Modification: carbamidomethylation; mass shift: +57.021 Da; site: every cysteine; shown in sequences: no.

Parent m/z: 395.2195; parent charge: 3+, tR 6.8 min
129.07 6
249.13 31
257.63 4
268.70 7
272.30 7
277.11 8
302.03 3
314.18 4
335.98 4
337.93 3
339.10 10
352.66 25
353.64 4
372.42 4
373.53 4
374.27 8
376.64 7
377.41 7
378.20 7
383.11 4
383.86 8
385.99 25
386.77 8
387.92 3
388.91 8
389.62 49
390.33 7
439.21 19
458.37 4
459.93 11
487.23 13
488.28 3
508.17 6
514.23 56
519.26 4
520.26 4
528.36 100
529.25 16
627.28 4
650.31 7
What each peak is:
y2+ +PR	272.30
y9++	528.36
y9+++	352.66
b3+ +KQE	385.99
b4+ +T	487.23
b6+++ +KE	249.13
precursor-H2O+++	389.62
b4+ 13C	488.28
Top candidate: KQETKEAPPR
Certainty: weak
Alternative assignments: KHNQRPTFR [very weak]

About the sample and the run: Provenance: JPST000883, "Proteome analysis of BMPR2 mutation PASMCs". The origin of the sample is Mus musculus. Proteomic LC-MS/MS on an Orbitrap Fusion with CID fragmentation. Cleavage enzyme: trypsin. Spectra were acquired on Orbitrap Fusion ETD. Fragment masses are of low resolution, good to about 0.5 m/z.